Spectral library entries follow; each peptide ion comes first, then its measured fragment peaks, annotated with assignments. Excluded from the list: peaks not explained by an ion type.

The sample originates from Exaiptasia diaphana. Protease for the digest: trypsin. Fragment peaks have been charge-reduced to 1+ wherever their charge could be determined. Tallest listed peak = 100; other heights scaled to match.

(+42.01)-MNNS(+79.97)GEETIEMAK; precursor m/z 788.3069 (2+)
[129.102, 22] [y1-H2O],
[146.063, 24] [a1],
[147.113, 35] [y1],
[174.058, 43] [b1],
[218.150, 66] [y2],
[229.092, 24] [internal NN],
[349.190, 66] [y3],
[460.224, 17] [y4-H2O],
[471.166, 18] [b4-H3PO4],
[478.233, 79] [y4],
[652.797, 18] [y12-H3PO4++],
[692.368, 44] [y6],
[821.409, 100] [y7],
[1007.474, 54] [y9],
[1076.496, 39] [y10-H3PO4]
How sure: very strong

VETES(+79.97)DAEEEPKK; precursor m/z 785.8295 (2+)
[129.103, 3] [y1-H2O],
[147.113, 4] [y1],
[201.123, 13] [a2],
[226.155, 5] [internal PK],
[229.118, 19] [b2],
[231.098, 3] [internal ET],
[330.166, 5] [b3],
[372.261, 22] [y3],
[483.290, 3] [y4-H2O],
[501.303, 5] [y4],
[507.742, 3] [y9-H3PO4++],
[630.349, 4] [y5],
[736.297, 4] [y12++],
[759.382, 4] [y6],
[830.429, 8] [y7],
[945.457, 5] [y8],
[1014.477, 6] [y9-H3PO4],
[1112.448, 8] [y9],
[1143.518, 11] [y10-H3PO4],
[1244.564, 71] [y11-H3PO4],
[1342.543, 35] [y11],
[1373.609, 8] [y12-H3PO4],
[1570.651, 100] [parent]
How sure: very strong